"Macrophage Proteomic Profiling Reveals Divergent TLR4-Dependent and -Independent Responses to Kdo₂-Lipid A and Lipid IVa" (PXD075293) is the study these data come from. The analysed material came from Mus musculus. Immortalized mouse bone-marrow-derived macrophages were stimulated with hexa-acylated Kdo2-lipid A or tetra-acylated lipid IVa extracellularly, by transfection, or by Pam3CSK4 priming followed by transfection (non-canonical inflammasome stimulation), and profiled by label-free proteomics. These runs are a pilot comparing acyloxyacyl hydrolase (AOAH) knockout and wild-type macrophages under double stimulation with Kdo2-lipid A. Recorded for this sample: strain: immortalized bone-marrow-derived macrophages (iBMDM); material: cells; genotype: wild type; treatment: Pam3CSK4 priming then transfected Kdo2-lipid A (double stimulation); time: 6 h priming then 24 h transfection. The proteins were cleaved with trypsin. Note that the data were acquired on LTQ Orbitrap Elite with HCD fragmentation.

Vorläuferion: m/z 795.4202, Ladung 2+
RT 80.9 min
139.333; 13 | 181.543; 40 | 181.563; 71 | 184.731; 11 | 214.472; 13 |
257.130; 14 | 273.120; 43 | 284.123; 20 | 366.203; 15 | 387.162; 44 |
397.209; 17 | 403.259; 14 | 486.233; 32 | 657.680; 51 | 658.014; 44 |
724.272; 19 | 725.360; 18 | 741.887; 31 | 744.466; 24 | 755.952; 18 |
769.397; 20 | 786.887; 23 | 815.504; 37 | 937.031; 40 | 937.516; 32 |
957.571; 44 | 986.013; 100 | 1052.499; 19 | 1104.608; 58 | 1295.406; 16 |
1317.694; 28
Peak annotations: y7 at 744.466 | y8 +A at 815.504 | y10 +AA at 957.571 | y11 +M[+15.9949] at 1104.608 | y13 +NV at 1317.694 | b2 +[+57.0215]-SQ at 273.120 | b3 +N at 387.162 | b4 +V at 486.233
Shortlist:
1. [+57.0215]-SQNVM[+15.9949]AAASIANIVK (40%)
Precursor neutral mass: 1588.826 Da